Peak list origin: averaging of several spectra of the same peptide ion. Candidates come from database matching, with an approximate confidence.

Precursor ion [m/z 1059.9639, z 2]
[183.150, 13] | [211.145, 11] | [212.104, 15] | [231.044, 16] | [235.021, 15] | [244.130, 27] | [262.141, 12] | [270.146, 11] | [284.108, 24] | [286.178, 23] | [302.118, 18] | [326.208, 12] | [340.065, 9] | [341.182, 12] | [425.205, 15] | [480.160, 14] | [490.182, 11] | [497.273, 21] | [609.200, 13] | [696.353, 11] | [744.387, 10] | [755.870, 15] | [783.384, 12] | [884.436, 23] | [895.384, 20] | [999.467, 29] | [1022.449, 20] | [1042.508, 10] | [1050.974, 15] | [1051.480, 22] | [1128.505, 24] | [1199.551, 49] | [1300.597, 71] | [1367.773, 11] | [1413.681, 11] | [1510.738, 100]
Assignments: 183.150 is internal PI-CO, 211.145 is internal PI, 244.130 is y2-H2O, 262.141 is y2, 286.178 is internal ITA, 425.205 is y3, 609.200 is b3, 696.353 is y6, 755.870 is y14(2+), 783.384 is y7, 884.436 is y8, 999.467 is y9, 1050.974 is parent-H2O(2+), 1051.480 is parent-H2O(2+)+i, 1128.505 is y10, 1199.551 is y11, 1300.597 is y12, 1413.681 is y13, 1510.738 is y14
Assignment: LSC(gsh)PITAEDTSGTLYDK
Conf.: 0.99
Theoretical neutral mass: 2117.9133 Da | Cleavages seen: 11 of 16 | From protein: Methionyl-tRNA formyltransferase (fmt, P23882) | Organism: Escherichia coli | Residues whose order the peaks leave open: L1-C3, G12-L14, D16-K17

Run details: The sample was prepared from Escherichia coli. How were the ions fragmented? By HCD.